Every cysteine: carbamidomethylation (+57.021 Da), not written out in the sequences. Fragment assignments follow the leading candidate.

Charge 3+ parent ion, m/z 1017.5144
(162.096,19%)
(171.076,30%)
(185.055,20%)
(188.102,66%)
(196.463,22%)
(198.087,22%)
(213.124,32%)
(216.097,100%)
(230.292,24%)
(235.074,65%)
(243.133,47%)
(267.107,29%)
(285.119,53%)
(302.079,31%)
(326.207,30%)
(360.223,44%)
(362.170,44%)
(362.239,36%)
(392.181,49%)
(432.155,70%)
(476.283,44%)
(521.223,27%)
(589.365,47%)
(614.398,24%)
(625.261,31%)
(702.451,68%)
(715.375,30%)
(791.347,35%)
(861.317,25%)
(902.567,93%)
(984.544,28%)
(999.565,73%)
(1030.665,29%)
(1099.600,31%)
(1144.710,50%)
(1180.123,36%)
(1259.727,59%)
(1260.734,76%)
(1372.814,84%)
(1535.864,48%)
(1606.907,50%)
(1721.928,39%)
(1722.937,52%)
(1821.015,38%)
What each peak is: y3 = 362.239, y4 = 476.283, y5 = 589.365, y6 = 702.451, y8 = 902.567, y9 = 1030.665, y10 = 1144.710, y11 = 1259.727, y12 = 1372.814, y13 = 1535.864, y14 = 1606.907, y15 = 1721.928, y16 = 1821.015, y17++ = 984.544, y20++ = 1180.123, b2 = 216.097, b2-H2O = 198.087, b3-H2O = 285.119, b4-H2O = 432.155, a2 = 188.102, internal SM[Oxidation] = 235.074, internal LE = 243.133, internal DFV = 362.170, internal YLD = 392.181, internal EYLD = 521.223, y11 M+1 = 1260.734, y15 M+1 = 1722.937
Peptide call: NTSM[Oxidation]LEYLDFVDAYLDNKSILLNSKK [99%]
Elemental formula: C136H216N32O45S | Monoisotopic mass: 3049.5318 Da | Precursor mass error: -3.4 ppm | Explained intensity: 73% | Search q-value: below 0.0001 | Source protein: Outer membrane efflux protein (Fjoh_4293, A5FBX4) | Taxon: Flavobacterium johnsoniae | Neutral mass: 3049.521 Da | Order not shown by the fragments: N1-T2, S3-E6, Y7-D9, S19-I20, S24-K26

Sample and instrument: Taxonomy: Flavobacterium johnsoniae UW101. The sample: strain: UW101; extract: SDS-PAGE gel bands, trypsin digest. Proteolysis: trypsin. Spectra were acquired on Orbitrap Fusion Lumos.